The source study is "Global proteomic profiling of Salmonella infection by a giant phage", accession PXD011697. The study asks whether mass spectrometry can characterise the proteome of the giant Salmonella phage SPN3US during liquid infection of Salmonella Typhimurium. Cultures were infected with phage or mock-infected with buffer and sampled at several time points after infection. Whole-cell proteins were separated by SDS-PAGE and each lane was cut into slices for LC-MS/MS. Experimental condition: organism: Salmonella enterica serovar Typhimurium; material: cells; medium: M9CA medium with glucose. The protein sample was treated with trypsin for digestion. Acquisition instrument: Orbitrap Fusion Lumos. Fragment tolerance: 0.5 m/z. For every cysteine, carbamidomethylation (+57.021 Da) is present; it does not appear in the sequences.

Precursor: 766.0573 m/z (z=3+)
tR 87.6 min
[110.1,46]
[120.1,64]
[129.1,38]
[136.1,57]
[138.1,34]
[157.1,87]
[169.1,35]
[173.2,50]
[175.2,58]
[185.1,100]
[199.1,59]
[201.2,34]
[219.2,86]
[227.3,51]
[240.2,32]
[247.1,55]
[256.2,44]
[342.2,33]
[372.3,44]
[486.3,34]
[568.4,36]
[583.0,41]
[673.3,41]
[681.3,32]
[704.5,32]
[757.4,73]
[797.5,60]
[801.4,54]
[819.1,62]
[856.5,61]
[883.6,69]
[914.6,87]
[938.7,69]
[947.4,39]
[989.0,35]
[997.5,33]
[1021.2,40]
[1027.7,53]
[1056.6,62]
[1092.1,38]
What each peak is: 175.2 = y1 | 673.3 = y6 | 801.4 = y7 | 914.6 = y8 | 1027.7 = y9 | 583.0 = y10^2 | 819.1 = y14^2 | 883.6 = y15^2 | 947.4 = y16^2 | 1021.2 = y17^2 | 681.3 = y17^3 | 1056.6 = y18^2 | 1092.1 = y19^2 | 185.1 = b2 | 256.2 = b3 | 157.1 = a2 or y1-H2O | 110.1 = Imm-H
Ranking:
1. IAAM[+15.9949]QEEDVEHLLQNTGIIR: 0.99
Chemical formula: C97H162N28O34S
Error: -1.2 ppm
Explained intensity: 46%
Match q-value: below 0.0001
Precursor neutral mass: 2295.150 Da